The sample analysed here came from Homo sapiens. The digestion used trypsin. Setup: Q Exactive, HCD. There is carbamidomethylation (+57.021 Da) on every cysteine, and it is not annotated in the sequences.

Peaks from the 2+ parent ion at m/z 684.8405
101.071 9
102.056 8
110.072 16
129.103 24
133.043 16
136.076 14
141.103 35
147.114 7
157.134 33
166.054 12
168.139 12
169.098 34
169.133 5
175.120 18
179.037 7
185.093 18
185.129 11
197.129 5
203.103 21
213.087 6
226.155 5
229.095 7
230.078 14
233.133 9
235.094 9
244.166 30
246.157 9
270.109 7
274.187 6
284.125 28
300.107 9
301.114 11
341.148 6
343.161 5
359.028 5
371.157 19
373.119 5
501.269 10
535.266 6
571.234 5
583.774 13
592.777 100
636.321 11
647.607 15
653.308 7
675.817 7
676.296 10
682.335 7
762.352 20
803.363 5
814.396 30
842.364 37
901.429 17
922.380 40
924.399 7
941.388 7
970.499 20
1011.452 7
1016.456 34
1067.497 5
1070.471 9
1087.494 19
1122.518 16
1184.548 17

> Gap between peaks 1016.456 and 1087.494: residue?
The gap equals 71.038 and corresponds to alanine (A), which has a residue mass of 71.037.

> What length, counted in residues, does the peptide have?
13 residues long.

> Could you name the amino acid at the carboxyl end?
Lysine, i.e. K.

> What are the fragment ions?
147.114 -> y1 +K; 244.166 -> y2 +P; 501.269 -> y4 +QE; 814.396 -> y7 +PTD; 901.429 -> y8 +S; 1016.456 -> y9 +D; 1087.494 -> y10 +A; 1184.548 -> y11 +P; 592.777 -> y11^2+; 185.129 -> b2 +AI; 129.103 -> y1-18; 226.155 -> y2-18; 1070.471 -> y10-17; 583.774 -> y11-18^2+; 157.134 -> a2; 284.125 -> int PAD; 371.157 -> int PADS; 571.234 -> int PTDQE; 101.071 -> immonium Q; 102.056 -> immonium E

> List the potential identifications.
AIPADSPTDQEPK
Match probability: 0.99

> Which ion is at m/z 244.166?
The peak at m/z 244.166 comes from y2, that is, the last 2 residues (PK), charge 1+.

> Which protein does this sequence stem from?
Choline/ethanolamine transporter FLVCR1 (FLVCR1, Q9Y5Y0), residues 531 to 543.

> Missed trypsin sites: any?
Missed sites: 0.